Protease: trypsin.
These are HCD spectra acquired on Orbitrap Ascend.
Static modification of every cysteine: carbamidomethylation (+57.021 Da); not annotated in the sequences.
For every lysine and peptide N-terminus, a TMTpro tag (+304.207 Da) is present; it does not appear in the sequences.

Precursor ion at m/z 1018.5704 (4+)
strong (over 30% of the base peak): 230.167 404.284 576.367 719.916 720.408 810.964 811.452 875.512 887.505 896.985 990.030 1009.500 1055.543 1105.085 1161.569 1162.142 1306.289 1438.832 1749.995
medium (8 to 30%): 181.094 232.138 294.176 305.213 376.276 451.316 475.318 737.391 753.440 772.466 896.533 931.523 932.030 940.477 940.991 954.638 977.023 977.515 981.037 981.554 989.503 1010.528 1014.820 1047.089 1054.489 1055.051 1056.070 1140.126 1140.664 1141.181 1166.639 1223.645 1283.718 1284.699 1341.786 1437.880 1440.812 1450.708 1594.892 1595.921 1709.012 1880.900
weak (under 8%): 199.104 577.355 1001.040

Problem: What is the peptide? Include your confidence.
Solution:
  VATPVDWKDGDSVMVLPTIPEEEAKK (99%)

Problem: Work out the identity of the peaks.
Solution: [(305.213, "whole tag"), (404.284, "b1"), (451.316, "y1"), (475.318, "b2"), (576.367, "b3"), (719.916, "y7^2"), (753.440, "b8^2"), (810.964, "b9^2"), (875.512, "y10^2"), (887.505, "b6"), (896.985, "b11^2"), (954.638, "y3"), (981.037, "b13-18^2"), (990.030, "b13^2"), (1047.089, "y13^2"), (1055.543, "b14^2"), (1105.085, "b15^2"), (1283.718, "y18^2"), (1341.786, "y6"), (1438.832, "y7"), (1749.995, "y10")]